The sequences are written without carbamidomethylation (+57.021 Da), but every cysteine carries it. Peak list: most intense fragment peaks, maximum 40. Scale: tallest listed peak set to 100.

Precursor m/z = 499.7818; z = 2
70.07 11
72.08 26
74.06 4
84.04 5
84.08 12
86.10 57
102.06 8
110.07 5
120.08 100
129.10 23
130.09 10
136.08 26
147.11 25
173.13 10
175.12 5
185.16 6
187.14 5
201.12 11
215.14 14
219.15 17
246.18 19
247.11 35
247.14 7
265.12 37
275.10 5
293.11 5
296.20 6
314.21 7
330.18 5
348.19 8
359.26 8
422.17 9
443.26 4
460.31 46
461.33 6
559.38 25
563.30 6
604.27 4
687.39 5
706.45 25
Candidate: EYFVTLVK, almost certain, 99%
Matched intensity: 87%
Bond coverage: 6 of 7
From protein: Immunoglobulin-binding protein 1 (100123895, A0A7M7G8Z2)
Protein's organism: Nasonia vitripennis
Order not shown by the fragments: E1-Y2
Peak identities: 147.11 [y1]; 246.18 [y2]; 359.26 [y3]; 460.31 [y4]; 559.38 [y5]; 706.45 [y6]; 293.11 [b2]; 129.10 [y1-H2O]; 130.09 [y1-NH3]; 275.10 [b2-H2O]; 422.17 [b3-H2O]; 102.06 [a1]; 265.12 [a2]; 173.13 [int(VT-CO)]; 187.14 [int(TL-CO)]; 201.12 [int(VT)]; 215.14 [int(TL)]; 219.15 [int(FV-CO)]; 247.14 [int(FV)]; 296.20 [int(VTL-H2O)]; 314.21 [int(VTL)]; 330.18 [int(FVT-H2O)]; 348.19 [int(FVT)]; 72.08 [imm. V]; 74.06 [imm. T]; 84.04 [imm. E-H2O]; 84.08 [imm. K-NH3]; 86.10 [imm. L/I]; 120.08 [imm. F]; 136.08 [imm. Y]

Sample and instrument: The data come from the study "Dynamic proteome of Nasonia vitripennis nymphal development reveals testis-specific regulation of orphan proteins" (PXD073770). Sample source (organism): Nasonia vitripennis. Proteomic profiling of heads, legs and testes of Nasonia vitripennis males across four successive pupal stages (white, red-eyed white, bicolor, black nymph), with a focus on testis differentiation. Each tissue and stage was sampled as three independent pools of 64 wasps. Protease used: trypsin. Instrument | Q Exactive HF.